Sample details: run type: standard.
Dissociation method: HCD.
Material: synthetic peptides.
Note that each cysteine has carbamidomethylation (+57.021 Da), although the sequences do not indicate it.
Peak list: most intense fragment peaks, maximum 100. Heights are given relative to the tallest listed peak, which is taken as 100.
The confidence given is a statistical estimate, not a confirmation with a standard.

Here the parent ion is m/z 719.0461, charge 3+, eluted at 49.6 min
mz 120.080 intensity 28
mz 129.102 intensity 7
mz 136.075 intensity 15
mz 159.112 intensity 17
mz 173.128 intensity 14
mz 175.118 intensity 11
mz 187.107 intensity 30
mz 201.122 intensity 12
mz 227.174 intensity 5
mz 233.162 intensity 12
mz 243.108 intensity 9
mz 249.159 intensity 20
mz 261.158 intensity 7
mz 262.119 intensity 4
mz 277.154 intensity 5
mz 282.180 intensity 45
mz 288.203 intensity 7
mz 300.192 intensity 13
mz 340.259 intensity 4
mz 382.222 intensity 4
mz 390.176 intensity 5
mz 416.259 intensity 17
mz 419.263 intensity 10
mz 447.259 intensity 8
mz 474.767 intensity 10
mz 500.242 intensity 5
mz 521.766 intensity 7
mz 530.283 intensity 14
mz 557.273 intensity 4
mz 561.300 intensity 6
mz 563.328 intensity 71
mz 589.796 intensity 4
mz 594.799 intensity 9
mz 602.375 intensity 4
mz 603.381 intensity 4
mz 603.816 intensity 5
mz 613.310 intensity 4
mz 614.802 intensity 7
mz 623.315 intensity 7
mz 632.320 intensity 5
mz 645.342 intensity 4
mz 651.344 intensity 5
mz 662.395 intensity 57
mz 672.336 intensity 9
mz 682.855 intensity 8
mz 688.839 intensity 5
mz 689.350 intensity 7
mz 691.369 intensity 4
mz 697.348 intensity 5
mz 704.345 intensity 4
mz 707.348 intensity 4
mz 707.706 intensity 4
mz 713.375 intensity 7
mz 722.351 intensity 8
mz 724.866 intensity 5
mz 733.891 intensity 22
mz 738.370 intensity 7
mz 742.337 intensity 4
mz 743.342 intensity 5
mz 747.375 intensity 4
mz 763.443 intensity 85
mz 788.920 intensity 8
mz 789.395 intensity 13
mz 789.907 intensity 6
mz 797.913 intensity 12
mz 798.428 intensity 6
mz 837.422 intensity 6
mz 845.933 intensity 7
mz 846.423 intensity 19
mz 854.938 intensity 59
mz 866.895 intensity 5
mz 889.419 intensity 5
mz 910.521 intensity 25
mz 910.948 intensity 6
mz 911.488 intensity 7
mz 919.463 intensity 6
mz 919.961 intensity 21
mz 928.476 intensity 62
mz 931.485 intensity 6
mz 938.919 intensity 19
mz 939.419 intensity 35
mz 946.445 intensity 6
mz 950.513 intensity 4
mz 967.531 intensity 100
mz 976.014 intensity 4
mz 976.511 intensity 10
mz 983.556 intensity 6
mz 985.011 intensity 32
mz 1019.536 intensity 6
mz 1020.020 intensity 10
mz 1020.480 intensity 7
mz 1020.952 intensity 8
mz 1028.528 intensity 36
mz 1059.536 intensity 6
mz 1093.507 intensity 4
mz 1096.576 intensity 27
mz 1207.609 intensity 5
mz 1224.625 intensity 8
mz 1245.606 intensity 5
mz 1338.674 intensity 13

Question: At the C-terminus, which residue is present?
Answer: R (arginine).

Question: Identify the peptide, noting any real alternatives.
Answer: VSLFNQKNQEGFTVFQIR (prob. 99%)

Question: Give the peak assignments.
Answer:
y(1)+	175.12
y(2)+	288.20
y(3)+	416.26
y(4)+	563.33
y(5)+	662.40
y(6)+	763.44
y(6)++	382.22
y(7)+	910.52
y(8)+	967.53
y(9)+	1096.58
y(10)+	1224.63
y(11)+	1338.67
y(12)++	733.89
y(13)++	797.91
y(14)++	854.94
y(15)++	928.48
y(16)++	985.01
y(17)++	1028.53
b(2)+	187.11
b(3)+	300.19
b(4)+	447.26
b(5)+	561.30
b(6)+	689.35
b(8)+	931.49
b(9)++	530.28
b(10)++	594.80
b(11)+	1245.61
b(11)++	623.32
b(13)++	747.38
y(8)-NH3+	950.51
y(10)-NH3+	1207.61
y(10)-H2O++	603.82
y(13)-H2O++	788.92
y(13)-NH3++	789.40
y(14)-H2O++	845.93
y(14)-NH3++	846.42
y(15)-H2O++	919.46
y(15)-NH3++	919.96
y(16)-H2O++	976.01
y(16)-NH3++	976.51
y(17)-H2O++	1019.54
y(17)-NH3++	1020.02
b(3)-H2O+	282.18
b(6)-NH3+	672.34
b(9)-NH3++	521.77
b(11)-NH3++	614.80
b(13)-H2O++	738.37
a(2)+	159.11
a(4)+	419.26
parent-NH3+++	713.38
internal SL-CO	173.13
internal SL	201.12
internal LF-CO	233.16
internal NQ	243.11
internal LF	261.16
internal FN	262.12
internal FNQ	390.18
internal KNQE	500.24
immonium F	120.08

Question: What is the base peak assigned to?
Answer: m/z 967.531, ion y(8)+, the last 8 residues (GFTVFQIR), charge 1+.

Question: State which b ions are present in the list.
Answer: b2, b3, b4, b5, b6, b8, b9, b10, b11 and b13.

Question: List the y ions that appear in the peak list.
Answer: y1, y2, y3, y4, y5, y6, y7, y8, y9, y10, y11, y12, y13, y14, y15, y16 and y17.